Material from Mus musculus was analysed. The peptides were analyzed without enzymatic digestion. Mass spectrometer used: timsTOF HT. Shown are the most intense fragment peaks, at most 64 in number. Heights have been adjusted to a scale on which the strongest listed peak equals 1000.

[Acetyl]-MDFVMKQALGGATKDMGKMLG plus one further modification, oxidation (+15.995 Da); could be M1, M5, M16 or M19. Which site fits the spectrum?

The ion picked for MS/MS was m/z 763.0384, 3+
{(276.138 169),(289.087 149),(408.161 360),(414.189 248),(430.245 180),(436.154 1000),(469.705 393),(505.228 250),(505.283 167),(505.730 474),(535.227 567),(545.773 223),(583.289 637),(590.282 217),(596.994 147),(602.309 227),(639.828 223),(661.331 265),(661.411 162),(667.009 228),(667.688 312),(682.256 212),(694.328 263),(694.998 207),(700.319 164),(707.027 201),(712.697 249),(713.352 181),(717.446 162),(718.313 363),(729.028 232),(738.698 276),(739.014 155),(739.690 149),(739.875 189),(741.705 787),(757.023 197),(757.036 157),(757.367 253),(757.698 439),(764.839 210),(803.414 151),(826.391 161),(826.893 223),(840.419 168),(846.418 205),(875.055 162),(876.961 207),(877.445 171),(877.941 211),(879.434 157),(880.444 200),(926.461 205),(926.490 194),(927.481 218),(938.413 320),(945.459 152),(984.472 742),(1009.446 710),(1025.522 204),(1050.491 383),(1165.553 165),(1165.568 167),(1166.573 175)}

The peptide is [Acetyl]-MDFVM[Oxidation]KQALGGATKDMGKMLG, with the modification on M5. On the basis of b3 at 436.154, b4 at 535.227 and y17++ at 876.961, the site that fits is M5, not M1. For b7++ at 469.705, y12++ at 583.289 and b8 at 1009.446, M5 gives a match and placement on M16 gives none. The assignment to M5 agrees with y12++ at 583.289, b18++ at 984.472 and b8 at 1009.446, while the assignment to M19 does not.

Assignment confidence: near certain, 99%
What each peak is:
int M[Oxidation]K	276.138
b2	289.087
a3	408.161
b3	436.154
b7++	469.705
b8++	505.228
y5	505.283
b4	535.227
y11-H2O++	545.773
y12++	583.289
b10++	590.282
y13++	639.828
y19+++	667.009
b5	682.256
precursor-CH4SO+++	741.705
precursor-H2O+++	757.036
precursor-NH3+++	757.367
precursor-NH3+++ M+1	757.698
y16++	803.414
b15++	826.391
b15++ M+1	826.893
y17++	876.961
y8	879.434
y18++	926.490
b7	938.413
b18++	984.472
b8	1009.446
y12	1165.568
y12 M+1	1166.573